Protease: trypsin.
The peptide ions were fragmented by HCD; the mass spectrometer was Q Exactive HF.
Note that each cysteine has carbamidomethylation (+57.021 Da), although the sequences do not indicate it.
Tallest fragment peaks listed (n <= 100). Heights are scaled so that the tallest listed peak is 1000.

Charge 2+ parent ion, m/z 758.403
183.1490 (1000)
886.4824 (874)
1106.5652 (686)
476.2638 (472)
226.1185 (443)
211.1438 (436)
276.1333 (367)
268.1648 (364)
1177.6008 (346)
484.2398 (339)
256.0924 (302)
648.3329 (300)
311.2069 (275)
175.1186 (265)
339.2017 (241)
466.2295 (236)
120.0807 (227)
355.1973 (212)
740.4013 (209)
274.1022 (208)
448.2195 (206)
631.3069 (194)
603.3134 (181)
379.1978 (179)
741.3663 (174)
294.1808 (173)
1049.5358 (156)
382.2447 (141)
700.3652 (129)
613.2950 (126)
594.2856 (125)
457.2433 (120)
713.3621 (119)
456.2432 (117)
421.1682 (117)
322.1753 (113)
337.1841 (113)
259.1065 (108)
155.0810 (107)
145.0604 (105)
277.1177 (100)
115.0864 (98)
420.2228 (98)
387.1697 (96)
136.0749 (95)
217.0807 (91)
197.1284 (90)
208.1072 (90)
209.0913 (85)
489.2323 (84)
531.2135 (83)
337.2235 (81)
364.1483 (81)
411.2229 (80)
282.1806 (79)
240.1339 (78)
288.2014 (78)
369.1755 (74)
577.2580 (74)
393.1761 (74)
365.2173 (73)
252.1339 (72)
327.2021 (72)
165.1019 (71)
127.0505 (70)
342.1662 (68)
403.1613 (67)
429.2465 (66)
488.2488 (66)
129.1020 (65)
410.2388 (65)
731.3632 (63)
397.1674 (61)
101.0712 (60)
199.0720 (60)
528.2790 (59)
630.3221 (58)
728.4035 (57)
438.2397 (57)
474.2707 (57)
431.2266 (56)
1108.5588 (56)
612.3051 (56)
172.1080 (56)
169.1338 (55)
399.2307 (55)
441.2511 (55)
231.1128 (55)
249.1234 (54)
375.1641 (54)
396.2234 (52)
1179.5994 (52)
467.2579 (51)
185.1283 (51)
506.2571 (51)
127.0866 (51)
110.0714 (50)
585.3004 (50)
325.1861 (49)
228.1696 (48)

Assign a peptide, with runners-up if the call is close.
AGPLAGYPVVDMGIR (prob. 99%)

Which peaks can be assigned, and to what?
175.1186 = y(1), 288.2014 = y(2), 476.2638 = y(4), 886.4824 = y(8), 1049.5358 = y(9), 1106.5652 = y(10), 1177.6008 = y(11), 226.1185 = b(3), 339.2017 = b(4), 410.2388 = b(5), 467.2579 = b(6), 630.3221 = b(7), 208.1072 = b(3)-H2O, 101.0712 = a(2), 311.2069 = a(4), 382.2447 = a(5), 268.1648 = internal-GPL, 282.1806 = internal-PLA, 403.1613 = internal-VDMG, 411.2229 = internal-PVVD, 136.0749 = Y immonium

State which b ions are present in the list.
b3, b4, b5, b6 and b7.

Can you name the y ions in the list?
y1, y2, y4, y8, y9, y10 and y11.

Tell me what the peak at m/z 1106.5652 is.
Identity of m/z 1106.5652: y(10) - the last 10 residues (GYPVVDMGIR), charge 1+.

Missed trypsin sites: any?
Zero.